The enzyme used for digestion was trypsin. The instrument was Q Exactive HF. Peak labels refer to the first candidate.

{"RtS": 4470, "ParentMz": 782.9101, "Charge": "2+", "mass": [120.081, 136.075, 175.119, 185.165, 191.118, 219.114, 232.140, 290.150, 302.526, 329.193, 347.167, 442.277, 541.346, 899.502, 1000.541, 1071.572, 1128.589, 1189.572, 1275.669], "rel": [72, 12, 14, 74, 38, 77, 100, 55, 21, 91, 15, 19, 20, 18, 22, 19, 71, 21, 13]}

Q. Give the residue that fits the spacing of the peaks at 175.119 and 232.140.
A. The match is glycine (G): gap 57.021, residue mass 57.021.

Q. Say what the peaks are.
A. immonium F at 120.081, y1 at 175.119, a2 at 191.118, b2 at 219.114, y2 at 232.140, b3 at 290.150, y3 at 329.193, y4 at 442.277, y5 at 541.346, y9 at 899.502, y10 at 1000.541, y11 at 1071.572, y13 at 1275.669

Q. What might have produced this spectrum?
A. FAAFGATDSGVVLPGR - 99%